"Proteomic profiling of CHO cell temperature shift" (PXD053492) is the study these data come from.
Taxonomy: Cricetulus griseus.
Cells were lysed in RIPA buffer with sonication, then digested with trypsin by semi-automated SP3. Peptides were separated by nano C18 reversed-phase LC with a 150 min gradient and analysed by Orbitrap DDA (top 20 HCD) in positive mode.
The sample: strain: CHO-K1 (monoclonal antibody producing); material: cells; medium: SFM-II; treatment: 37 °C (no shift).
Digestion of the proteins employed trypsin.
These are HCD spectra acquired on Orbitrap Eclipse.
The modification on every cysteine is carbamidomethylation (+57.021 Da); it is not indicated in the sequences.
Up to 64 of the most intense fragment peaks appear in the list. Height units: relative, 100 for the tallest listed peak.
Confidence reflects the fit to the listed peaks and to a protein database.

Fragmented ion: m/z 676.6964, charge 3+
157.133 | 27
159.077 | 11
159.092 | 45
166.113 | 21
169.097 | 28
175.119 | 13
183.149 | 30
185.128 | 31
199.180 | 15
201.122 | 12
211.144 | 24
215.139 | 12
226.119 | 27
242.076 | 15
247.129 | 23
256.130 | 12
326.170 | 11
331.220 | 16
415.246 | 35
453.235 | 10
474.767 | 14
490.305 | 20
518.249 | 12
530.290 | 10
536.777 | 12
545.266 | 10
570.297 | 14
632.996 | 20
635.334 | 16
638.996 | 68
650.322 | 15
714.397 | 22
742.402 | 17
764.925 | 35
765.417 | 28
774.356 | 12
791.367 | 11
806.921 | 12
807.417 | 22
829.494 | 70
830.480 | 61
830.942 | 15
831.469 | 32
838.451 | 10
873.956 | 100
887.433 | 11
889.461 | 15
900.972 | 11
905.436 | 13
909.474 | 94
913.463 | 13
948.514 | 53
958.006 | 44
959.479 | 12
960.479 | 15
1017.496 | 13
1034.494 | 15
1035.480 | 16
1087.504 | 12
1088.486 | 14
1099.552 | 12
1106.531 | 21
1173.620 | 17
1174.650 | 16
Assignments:
175.119  y1 +R
331.220  y2 +R
166.113  y2^2
714.397  y12^2
764.925  y13^2 +T
873.956  y15^2 +SM
909.474  y16^2 +A
958.006  y17^2 +P
211.144  b2 +IP
900.972  y16-NH3^2
183.149  a2
256.130  int. PAS
Interpretation: IPASMTAEELALEILDRR
Chance of being right: 90%
Modifications: none
Calculated mass: 2027.0721 Da
Precursor error: -2.3 ppm
Explained intensity: 28%
Neutral mass: 2027.067 Da
Stretches of unproven order: S4-M5, A7-D16